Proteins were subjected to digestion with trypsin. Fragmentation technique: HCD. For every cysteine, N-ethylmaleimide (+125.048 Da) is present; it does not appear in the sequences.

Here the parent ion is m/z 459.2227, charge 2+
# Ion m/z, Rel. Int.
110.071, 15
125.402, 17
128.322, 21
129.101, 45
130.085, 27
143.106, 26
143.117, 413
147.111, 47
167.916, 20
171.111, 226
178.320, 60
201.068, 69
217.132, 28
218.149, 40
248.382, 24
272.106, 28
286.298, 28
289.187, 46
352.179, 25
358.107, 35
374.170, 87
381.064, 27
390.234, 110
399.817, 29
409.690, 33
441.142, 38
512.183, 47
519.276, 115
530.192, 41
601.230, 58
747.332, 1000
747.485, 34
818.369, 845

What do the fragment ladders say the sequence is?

Precursor: m/z 459.2227; charge: 2+; neutral mass: 916.431 Da.

From the C-terminus, the y series, with water plus one proton (19.018) as its origin:
y1 147.111: +128.093 = K
y2 218.149: +71.038 = A
y3 289.187: +71.038 = A
y4 390.234: +101.047 = T
y5 519.276: +129.042 = E
y6 747.332: +228.056 = C(+125.05)
y7 818.369: +71.037 = A
Spacing between the final y ion and MH+: 99.07 = V

The matching sequence is VACETAAK, which has a calculated mass of 916.432 Da.

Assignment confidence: near certain, 99%
Assignments:
129.10 → y1-H2O
130.09 → y1-NH3
143.12 → a2
147.11 → y1
171.11 → b2
218.15 → y2
289.19 → y3
358.11 → int(CE)
374.17 → y6²⁺
390.23 → y4
409.69 → y7²⁺
519.28 → y5
530.19 → int(ACET)
747.33 → y6
818.37 → y7